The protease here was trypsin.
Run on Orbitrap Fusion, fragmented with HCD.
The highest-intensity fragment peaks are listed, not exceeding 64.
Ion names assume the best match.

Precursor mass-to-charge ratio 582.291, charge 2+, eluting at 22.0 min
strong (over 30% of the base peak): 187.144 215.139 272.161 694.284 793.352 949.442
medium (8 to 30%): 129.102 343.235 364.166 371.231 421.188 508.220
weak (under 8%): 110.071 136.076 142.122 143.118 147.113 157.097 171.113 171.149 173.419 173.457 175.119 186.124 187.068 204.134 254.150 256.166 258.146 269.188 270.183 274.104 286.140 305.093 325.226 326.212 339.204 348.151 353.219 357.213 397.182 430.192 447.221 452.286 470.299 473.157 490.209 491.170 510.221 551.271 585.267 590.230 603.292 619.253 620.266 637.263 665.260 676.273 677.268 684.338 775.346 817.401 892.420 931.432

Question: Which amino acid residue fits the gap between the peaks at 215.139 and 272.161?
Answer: The residue mass of glycine (G) is 57.021, which matches the gap of 57.022.

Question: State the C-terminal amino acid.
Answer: K = lysine.

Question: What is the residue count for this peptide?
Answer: Residues: 12.

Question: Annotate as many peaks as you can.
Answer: 147.11 -> y1, 204.13 -> y2, 364.17 -> y3, 421.19 -> y4, 508.22 -> y5, 637.26 -> y6, 694.28 -> y7, 793.35 -> y8, 397.18 -> y8^2, 892.42 -> y9, 949.44 -> y10, 215.14 -> b2, 272.16 -> b3, 371.23 -> b4, 470.30 -> b5, 129.10 -> y1-H2O, 186.12 -> y2-H2O, 490.21 -> y5-H2O, 619.25 -> y6-H2O, 676.27 -> y7-H2O, 775.35 -> y8-H2O, 931.43 -> y10-H2O, 254.15 -> b3-H2O, 353.22 -> b4-H2O, 452.29 -> b5-H2O, 187.14 -> a2, 343.24 -> a4, 143.12 -> internal LG-CO, 157.10 -> internal GV, 171.11 -> internal LG, 256.17 -> internal GVV, 270.18 -> internal LGV, 274.10 -> internal GES, 286.14 -> internal VGE, 305.09 -> internal SGC[Carbamidomethyl]

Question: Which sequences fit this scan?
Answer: TLGVVGESGC[Carbamidomethyl]GK - 99%

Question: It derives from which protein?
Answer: ABC transporter, ATP-binding protein (oppF4, D5RBU9), residues 37 to 48.

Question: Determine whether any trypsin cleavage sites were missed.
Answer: Zero missed sites.

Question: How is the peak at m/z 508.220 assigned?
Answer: m/z 508.220: y5, the last 5 residues (SGCGK), charge 1+.